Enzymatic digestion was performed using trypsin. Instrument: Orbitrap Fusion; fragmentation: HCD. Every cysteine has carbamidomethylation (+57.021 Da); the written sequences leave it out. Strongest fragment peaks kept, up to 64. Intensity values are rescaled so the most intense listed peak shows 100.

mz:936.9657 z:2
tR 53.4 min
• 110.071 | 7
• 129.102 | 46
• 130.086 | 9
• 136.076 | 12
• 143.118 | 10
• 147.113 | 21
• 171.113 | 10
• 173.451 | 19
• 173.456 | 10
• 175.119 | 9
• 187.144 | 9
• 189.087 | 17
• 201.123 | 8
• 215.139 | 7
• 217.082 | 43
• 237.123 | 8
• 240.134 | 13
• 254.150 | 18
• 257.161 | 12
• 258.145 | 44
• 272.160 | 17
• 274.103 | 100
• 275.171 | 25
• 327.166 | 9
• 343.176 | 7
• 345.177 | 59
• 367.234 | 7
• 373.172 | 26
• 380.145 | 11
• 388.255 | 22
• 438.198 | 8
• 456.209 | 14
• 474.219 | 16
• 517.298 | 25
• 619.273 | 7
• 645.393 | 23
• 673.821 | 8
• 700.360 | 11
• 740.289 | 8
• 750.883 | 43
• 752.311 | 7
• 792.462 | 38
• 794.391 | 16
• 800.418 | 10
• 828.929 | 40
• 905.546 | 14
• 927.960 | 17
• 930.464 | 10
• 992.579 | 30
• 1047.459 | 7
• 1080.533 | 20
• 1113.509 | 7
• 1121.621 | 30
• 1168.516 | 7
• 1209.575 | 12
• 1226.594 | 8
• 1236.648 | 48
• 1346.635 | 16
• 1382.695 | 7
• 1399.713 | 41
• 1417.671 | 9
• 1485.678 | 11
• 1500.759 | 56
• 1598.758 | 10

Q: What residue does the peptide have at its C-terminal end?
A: K (lysine).

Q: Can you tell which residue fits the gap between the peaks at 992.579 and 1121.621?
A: The step is 129.042; glutamate (E) has residue mass 129.043 and matches it.

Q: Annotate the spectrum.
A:
y1 +K: 147.113
y2 +Q: 275.171
y3 +I: 388.255
y4 +E: 517.298
y5 +K: 645.393
y6 +F: 792.462
y7 +I: 905.546
y8 +S: 992.579
y9 +E: 1121.621
y10 +D: 1236.648
y11 +Y: 1399.713
y11++: 700.360
y12 +T: 1500.759
y12++: 750.883
y13++ +V: 800.418
y14++ +G: 828.929
b2 +SE: 217.082
b3 +G: 274.103
b4 +V: 373.172
b5 +T: 474.219
b7 +YD: 752.311
b13: 1485.678
b14 +I: 1598.758
y1-H2O: 129.102
y1-NH3: 130.086
y2-H2O: 257.161
y2-NH3: 258.145
y11-NH3: 1382.695
b5-H2O: 456.209
b6-H2O: 619.273
a2: 189.087
a4: 345.177
parent-H2O++: 927.960
internal VT: 201.123
internal TYD: 380.145
imm. Y: 136.076

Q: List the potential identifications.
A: SEGVTYDESIFKEIQK
Certainty: very strong

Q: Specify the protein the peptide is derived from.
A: Ribonucleotide reductase of class III (Anaerobic), large subunit (nrdD, A0AA86AIQ1, Sulfurospirillum multivorans), residues 30 to 45.